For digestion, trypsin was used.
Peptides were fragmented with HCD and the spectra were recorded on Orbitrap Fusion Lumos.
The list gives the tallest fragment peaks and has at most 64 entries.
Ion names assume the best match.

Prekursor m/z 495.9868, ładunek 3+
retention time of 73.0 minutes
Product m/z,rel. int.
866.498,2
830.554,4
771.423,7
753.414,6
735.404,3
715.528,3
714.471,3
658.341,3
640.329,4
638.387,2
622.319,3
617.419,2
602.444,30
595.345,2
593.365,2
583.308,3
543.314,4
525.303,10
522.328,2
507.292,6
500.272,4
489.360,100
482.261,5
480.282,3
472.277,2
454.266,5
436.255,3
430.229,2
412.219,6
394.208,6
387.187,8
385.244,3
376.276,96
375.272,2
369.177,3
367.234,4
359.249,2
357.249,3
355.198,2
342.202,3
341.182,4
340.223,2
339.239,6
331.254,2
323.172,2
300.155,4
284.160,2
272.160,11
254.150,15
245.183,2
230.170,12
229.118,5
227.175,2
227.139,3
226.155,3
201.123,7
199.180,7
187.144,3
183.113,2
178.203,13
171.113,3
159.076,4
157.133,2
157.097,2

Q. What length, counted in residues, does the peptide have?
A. 12 residues long.

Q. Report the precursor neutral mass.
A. 1484.939 Da. Working: subtract the proton mass 1.00728 from the m/z, then multiply by 3.

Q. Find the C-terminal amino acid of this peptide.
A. Lysine (K)

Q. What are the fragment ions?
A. 376.276 = y1, 489.360 = y2, 245.183 = y2++, 602.444 = y3, 715.528 = y4, 830.554 = y5, 171.113 = b2, 272.160 = b3, 385.244 = b4, 472.277 = b5, 543.314 = b6, 771.423 = b8, 359.249 = y1-NH3, 254.150 = b3-H2O, 367.234 = b4-H2O, 454.266 = b5-H2O, 525.303 = b6-H2O, 638.387 = b7-H2O, 753.414 = b8-H2O, 866.498 = b9-H2O, 357.249 = a4, 159.076 = int. GT, 183.113 = int. LS-H2O, 199.180 = int. IL-CO, 201.123 = int. LS, 227.175 = int. IL, 229.118 = int. LD, 300.155 = int. ALD, 342.202 = int. LDI, 387.187 = int. SALD, 230.170 = tag ion

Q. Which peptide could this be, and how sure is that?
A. LGTLSALDILIK(tmt), near certain

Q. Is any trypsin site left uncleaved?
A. Missed sites: 0.

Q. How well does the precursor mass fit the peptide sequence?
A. The calculated m/z is 495.9866, so the error is +0.3 ppm.